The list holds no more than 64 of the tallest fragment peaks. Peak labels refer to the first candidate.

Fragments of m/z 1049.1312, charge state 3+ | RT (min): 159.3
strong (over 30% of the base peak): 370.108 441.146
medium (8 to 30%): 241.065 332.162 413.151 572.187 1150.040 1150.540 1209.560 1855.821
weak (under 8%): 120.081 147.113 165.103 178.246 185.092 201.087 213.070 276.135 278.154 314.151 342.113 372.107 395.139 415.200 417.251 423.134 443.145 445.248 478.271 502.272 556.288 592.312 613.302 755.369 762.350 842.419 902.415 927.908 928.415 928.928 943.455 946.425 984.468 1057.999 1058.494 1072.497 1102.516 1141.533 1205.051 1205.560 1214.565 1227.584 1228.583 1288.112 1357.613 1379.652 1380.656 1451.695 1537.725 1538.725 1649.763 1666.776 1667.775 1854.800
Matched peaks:
147.113: y1
278.154: y2
478.271: y4
592.312: y5
755.369: y6
842.419: y7
943.455: y8
1072.497: y9
1209.560: y10
1379.652: y12
1537.725: y14
1666.776: y15
927.908: y17^2+
984.468: y18^2+
1057.999: y19^2+
1150.040: y21^2+
241.065: b2
370.108: b3
441.146: b4
572.187: b5
1649.763: y15-NH3
1141.533: y21-NH3^2+
1205.051: y22-H2O^2+
1205.560: y22-NH3^2+
423.134: b4-H2O
213.070: a2
342.113: a3
413.151: a4
185.092: int PS
201.087: int EA
276.135: int FQ
314.151: int PSF-H2O
332.162: int PSF
445.248: int PSFL
120.081: imm. F
928.415: y17^2+ M+1
1058.494: y19^2+ M+1
1150.540: y21^2+ M+1
1380.656: y12 M+1
1538.725: y14 M+1
Interpretation: C[Pyro-carbamidomethyl]PEAMFQPSFLGMESAGIHETSYNSIMK 0.75; something else 0.25
Observed mass: 3144.372 Da

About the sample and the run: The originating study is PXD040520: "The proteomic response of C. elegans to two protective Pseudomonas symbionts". Sampled organism(s): Caenorhabditis elegans. Recorded for this sample: material: whole body; genotype: wild type; treatment: Pseudomonas lurida MYb11; time: 12 h post L4 (young adult); medium: peptone-free medium plates. The sample was digested using trypsin. Instrument: Orbitrap Fusion Lumos, HCD.